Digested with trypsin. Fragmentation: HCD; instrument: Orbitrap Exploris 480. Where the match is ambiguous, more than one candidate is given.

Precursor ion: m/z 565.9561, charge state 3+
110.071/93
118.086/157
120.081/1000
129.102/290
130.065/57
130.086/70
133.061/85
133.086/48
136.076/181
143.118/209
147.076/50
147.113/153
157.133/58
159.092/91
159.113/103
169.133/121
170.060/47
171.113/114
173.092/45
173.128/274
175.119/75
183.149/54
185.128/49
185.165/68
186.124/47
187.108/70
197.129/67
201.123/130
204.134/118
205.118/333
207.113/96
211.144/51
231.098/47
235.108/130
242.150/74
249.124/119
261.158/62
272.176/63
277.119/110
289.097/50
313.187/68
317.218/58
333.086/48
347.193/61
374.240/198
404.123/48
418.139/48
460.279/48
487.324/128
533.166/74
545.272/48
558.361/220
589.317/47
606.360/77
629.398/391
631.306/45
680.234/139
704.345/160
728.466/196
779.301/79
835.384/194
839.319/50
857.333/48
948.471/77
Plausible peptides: {"SLFATEVLMDELAEK": "99%"}
Mods: none
Monoisotopic mass: 1694.8437 Da
Error: +1.6 ppm
Intensity explained: 33%
Backbone bonds with an ion: 8 of 14
Order taken from the database: S1-L2, F3-V7, A13-E14
Interpreted peaks: 120.081 is imm F, 129.102 is y(1)-H2O, 173.128 is a(2), 835.384 is y(7), 704.345 is y(6), 147.113 is y(1), 201.123 is b(2), 948.471 is y(8), 130.086 is y(1)-NH3, 347.193 is y(3), 460.279 is y(4), 589.317 is y(5), 631.306 is b(6)-H2O